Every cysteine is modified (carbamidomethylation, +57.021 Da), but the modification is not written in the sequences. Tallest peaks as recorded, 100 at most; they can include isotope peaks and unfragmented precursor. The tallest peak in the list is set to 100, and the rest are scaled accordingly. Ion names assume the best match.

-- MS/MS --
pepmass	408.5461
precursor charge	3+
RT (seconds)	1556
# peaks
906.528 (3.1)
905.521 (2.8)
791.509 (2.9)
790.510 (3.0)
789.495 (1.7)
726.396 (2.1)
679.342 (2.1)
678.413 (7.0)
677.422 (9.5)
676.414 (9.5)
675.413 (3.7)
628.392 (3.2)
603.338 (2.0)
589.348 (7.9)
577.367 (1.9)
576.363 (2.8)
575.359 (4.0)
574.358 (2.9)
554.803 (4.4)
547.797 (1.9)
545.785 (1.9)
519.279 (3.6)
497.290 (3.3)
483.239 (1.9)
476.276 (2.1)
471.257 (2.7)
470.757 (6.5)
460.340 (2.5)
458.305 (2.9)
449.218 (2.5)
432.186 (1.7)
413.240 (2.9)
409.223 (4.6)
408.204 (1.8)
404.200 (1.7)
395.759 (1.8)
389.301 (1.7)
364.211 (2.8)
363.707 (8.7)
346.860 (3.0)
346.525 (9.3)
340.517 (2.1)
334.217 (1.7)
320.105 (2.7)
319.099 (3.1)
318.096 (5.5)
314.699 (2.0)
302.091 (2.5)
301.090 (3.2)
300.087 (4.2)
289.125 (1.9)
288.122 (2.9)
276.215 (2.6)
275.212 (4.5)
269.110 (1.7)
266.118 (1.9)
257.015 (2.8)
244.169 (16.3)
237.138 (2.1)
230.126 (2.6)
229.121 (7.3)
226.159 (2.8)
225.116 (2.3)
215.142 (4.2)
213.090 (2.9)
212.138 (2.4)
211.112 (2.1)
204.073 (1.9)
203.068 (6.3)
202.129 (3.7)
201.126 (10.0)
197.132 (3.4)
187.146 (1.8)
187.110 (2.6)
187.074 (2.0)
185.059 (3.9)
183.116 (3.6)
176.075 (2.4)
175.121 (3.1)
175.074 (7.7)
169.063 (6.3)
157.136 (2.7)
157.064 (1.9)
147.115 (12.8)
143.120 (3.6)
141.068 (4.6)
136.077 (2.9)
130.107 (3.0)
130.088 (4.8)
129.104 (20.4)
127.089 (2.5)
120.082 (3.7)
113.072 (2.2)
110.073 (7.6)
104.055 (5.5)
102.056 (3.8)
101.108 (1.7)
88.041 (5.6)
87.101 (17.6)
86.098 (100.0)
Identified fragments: 86.098 [Imm-L/I], 87.101 [Imm-L/I iso1], 88.041 [Imm-D], 101.108 [Imm-K], 102.056 [a1+], 104.055 [Imm-M], 110.073 [Imm-H], 129.104 [y1-H2O+], 130.088 [y1-NH3+], 130.107 [y1-H2O+ iso1], 147.115 [y1+], 169.063 [b2-H2O+], 187.074 [b2+], 187.146 [internal-TL-CO], 197.132 [internal-TL-H2O], 213.090 [internal-PD], 215.142 [internal-TL], 226.159 [y2-H2O+], 237.138 [internal-VH], 244.169 [y2+], 266.118 [b3-H2O+], 269.110 [internal-HM], 346.525 [y9+++], 346.860 [y9+++ iso1], 363.707 [y6++], 364.211 [y6++ iso1], 413.240 [y7++], 449.218 [internal-PDVH], 458.305 [y4+], 470.757 [y8++], 471.257 [y8++ iso1], 519.279 [y9++], 547.797 [y10++], 589.348 [y5+]
Candidates: {"EGPDVHMTLPK": "99%"}
Molecular formula: C53H86N14O17S; Mass error: +12.1 ppm; Cleavages seen: 9 of 10; From protein: Neuroblast differentiation-associated protein AHNAK (AHNAK, Q09666); Location: 644-654; Precursor neutral mass: 1222.616 Da; Termini: one end was not made by the enzyme; Order taken from the database: T8-L9

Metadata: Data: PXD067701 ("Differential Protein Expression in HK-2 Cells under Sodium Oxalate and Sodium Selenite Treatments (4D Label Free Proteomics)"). The sample material stems from Homo sapiens. Recorded for this sample: strain: HK-2; material: cells; treatment: sodium oxalate. The enzyme used for digestion was trypsin. Acquisition details: instrument Q Exactive, fragmentation HCD.